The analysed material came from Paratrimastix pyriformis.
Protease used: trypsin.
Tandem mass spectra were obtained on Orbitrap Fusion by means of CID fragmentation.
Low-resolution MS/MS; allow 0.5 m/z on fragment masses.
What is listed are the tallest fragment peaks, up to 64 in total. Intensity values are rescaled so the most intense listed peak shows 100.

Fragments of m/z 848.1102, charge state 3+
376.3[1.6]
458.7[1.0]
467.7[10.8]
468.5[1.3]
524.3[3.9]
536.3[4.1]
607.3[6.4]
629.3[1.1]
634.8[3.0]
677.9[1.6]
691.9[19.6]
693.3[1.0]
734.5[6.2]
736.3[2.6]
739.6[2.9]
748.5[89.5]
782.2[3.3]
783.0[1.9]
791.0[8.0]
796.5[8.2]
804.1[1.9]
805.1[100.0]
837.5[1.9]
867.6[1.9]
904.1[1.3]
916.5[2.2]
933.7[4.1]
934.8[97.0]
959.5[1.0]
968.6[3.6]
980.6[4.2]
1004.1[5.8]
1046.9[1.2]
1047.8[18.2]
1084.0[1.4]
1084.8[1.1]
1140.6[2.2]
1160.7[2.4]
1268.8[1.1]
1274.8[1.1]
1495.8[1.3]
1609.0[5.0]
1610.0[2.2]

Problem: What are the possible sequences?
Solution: (tmt)-HQAETALC(cam)QNLLPTEAC(cam)K(tmt)
Match confidence: very high
Lower-ranked matches: none

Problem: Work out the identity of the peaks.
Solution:
- 467.7: y6²⁺
- 524.3: y7²⁺
- 536.3: y2
- 607.3: y3
- 634.8: b9²⁺
- 691.9: b10²⁺
- 736.3: y4
- 739.6: b11-H2O²⁺
- 748.5: b11²⁺
- 782.2: y11²⁺
- 796.5: b5
- 805.1: b12²⁺
- 916.5: y6-H2O
- 934.8: y6
- 968.6: b15²⁺
- 980.6: b7
- 1004.1: b16²⁺
- 1047.8: y7
- 1140.6: b8
- 1160.7: y8
- 1268.8: b9
- 1274.8: y9
- 1495.8: b11
- 1609.0: b12
- 1610.0: b12 13C

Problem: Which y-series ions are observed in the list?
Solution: y2, y3, y4, y6, y7, y8, y9 and y11.

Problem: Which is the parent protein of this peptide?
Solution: Ribosome production factor 1 (PAPYR_6219, A0ABQ8UI52), residues 792 to 809.

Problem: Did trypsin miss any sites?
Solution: The peptide contains none.

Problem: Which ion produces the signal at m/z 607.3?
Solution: The identity of the m/z 607.3 peak is y3: the last 3 residues (ACK), charge 1+.